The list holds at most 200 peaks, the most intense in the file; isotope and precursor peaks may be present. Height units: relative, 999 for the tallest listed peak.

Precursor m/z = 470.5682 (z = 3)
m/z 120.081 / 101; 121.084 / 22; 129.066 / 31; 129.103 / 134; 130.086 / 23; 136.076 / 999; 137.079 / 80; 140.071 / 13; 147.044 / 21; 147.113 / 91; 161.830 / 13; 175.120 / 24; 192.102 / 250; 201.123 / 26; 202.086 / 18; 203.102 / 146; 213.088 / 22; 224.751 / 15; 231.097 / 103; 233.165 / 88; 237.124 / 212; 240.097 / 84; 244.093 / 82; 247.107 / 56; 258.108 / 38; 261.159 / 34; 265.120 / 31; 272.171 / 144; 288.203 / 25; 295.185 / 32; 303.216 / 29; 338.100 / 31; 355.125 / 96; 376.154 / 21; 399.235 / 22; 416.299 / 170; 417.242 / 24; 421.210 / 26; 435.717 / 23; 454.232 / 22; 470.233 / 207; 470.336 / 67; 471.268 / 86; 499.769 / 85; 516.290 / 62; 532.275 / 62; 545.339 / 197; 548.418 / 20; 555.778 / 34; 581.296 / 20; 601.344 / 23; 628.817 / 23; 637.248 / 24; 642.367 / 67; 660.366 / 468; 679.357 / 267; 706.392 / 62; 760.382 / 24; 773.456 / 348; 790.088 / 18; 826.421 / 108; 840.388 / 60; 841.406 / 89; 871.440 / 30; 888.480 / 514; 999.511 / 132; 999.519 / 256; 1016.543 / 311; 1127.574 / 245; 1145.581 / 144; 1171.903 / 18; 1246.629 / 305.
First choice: YTEQDLDELRK
ID confidence: 99%
Molecular formula: C60H96N16O23
Monoisotopic mass: 1408.6834 Da
Precursor error: -0.5 ppm
Intensity explained: 67%
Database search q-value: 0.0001
Protein match: Serine/threonine-protein kinase RIO2 (LOC113503504, A0A7E5WMF0)
Location: 346-356
Taxon: Trichoplusia ni
Order not fixed by the main ion series: none
Peaks accounted for: [(129.10, "y1-H2O"), (130.09, "y1-NH3"), (136.08, "Imm-Y"), (137.08, "Imm-Y+i"), (147.11, "y1"), (203.10, "int TE-CO"), (213.09, "int TE-H2O"), (231.10, "int TE"), (237.12, "a2"), (240.10, "int EQ-H2O"), (244.09, "int QD"), (247.11, "b2-H2O"), (258.11, "int EQ"), (265.12, "b2"), (303.22, "y2"), (376.15, "b3-H2O"), (399.24, "int ELR"), (416.30, "y3"), (499.77, "y8-H2O^2"), (545.34, "y4"), (637.25, "b5"), (642.37, "y5-H2O"), (660.37, "y5"), (773.46, "y6"), (871.44, "y7-NH3"), (888.48, "y7"), (999.51, "y8-NH3"), (1016.54, "y8"), (1127.57, "y9-H2O"), (1145.58, "y9"), (1246.63, "y10")]

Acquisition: Species listed for the study: Spodoptera frugiperda and Trichoplusia ni. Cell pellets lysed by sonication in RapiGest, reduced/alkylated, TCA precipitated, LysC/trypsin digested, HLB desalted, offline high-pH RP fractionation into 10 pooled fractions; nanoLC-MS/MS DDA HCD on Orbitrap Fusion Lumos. Recorded for this sample: strain: High Five; material: cells; extract: tryptic peptides, high pH reversed-phase prefractionated; method: MaxQuant Andromeda peak list, HCD FTMS. Proteins were subjected to digestion with trypsin. Fragment m/z values are singly charged equivalents where a charge could be assigned, and as recorded otherwise.